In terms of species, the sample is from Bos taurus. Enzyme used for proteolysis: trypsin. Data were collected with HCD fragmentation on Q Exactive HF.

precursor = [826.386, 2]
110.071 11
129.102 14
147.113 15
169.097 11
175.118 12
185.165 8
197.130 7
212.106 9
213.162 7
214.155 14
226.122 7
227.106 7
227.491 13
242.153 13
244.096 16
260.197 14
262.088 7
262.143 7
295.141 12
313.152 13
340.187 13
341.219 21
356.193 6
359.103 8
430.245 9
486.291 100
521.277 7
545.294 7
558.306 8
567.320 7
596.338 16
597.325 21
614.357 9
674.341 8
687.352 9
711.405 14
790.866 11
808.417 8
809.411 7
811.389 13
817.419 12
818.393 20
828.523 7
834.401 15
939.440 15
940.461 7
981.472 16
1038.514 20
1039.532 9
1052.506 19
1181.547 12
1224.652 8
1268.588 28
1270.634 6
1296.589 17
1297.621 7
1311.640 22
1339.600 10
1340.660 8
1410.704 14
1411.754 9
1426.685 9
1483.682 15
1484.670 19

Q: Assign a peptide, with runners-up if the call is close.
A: APGSASEAFFEQGPTR, secure, 99%

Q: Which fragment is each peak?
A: y1 175.118, y4 430.245, y5 558.306, y6 687.352, y7 834.401, y8 981.472, y9 1052.506, y10 1181.547, y11 1268.588, y13 1426.685, y14 1483.682, y15++ 790.866, b2 169.097, b3 226.122, b4 313.152, y3-NH3 356.193, b4-H2O 295.141

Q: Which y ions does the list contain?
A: y1, y4, y5, y6, y7, y8, y9, y10, y11, y13, y14 and y15.

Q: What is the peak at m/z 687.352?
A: That peak, m/z 687.352, is y6: the last 6 residues (EQGPTR), charge 1+.

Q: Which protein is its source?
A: ferroxidase (CP, A0A3Q1NJB1), residues 399 to 414.

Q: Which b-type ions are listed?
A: b2, b3 and b4.